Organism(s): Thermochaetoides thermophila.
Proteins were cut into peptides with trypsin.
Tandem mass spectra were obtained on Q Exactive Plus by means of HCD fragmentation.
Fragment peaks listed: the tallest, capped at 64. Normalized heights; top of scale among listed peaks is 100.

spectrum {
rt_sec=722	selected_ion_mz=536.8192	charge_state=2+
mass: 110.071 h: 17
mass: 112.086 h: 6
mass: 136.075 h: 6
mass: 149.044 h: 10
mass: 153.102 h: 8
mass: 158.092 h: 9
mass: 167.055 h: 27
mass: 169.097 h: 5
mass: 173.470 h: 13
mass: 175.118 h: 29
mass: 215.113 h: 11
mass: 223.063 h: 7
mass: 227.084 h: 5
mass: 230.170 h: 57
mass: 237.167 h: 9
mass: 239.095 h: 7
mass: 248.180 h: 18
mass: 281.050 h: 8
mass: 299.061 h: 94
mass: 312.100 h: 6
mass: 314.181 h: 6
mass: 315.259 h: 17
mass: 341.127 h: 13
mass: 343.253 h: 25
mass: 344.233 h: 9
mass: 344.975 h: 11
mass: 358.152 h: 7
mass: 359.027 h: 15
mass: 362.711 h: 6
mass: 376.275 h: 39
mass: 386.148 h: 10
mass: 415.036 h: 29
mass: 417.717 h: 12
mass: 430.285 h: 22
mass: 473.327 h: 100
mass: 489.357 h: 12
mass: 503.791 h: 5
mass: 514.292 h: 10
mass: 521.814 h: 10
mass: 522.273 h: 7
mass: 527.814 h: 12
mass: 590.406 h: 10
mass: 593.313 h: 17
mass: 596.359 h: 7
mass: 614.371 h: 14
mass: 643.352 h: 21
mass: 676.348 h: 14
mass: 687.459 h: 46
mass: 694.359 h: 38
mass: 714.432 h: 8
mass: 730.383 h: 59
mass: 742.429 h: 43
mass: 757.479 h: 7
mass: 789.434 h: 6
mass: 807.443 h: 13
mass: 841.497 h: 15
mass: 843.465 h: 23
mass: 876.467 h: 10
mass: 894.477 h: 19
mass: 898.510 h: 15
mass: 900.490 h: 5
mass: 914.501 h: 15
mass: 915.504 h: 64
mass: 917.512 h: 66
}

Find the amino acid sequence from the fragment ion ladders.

At charge 2+, a precursor m/z of 536.8192 gives a neutral mass of 1071.624 Da.

y ladder, read from the C-terminal end, beginning with water plus a proton (19.018):
y1 175.118: +156.100 = R
y? 643.352: +468.234 = a gap, not read here
y? 730.383: +87.031 = S
Intact peptide (MH+) less the final y ion: 342.25 = L/I with the terminal +229.16

b series (read from the N-terminus; start 1.007, a proton):
b1 343.253: +342.246 = L/I with the terminal +229.16
b2 430.285: +87.032 = S
b4 614.371: +184.086 = a gap that may be P + S (this step gives no order)
b5 742.429: +128.058 = Q
b6 841.497: +99.068 = V
b7 898.510: +57.013 = G
Interval from the last b ion to the full peptide (MH+ less H2O): 156.11 = R

The steps fix (+229.16)-LS[184.086]QVGR, where a mass stands for residues that they leave open. Any L could be I.

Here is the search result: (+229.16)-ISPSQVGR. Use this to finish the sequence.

PS accounts for the 184.086 gap (calc. 184.085).
Whole peptide: calculated 1071.624 Da, measured 1071.624.

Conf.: 0.99
Ions assigned: 175.118 -> y1 +R, 643.352 -> y6, 730.383 -> y7 +S, 343.253 -> b1 +(+229.16)-I, 430.285 -> b2 +S, 614.371 -> b4 +PS, 742.429 -> b5 +Q, 841.497 -> b6 +V, 898.510 -> b7 +G, 158.092 -> y1-NH3, 215.113 -> y2-NH3, 314.181 -> y3-NH3, 596.359 -> b4-H2O, 315.259 -> a1, 714.432 -> a5, 527.814 -> prec-H2O(2+), 112.086 -> immonium R-NH3, 230.170 -> intact tag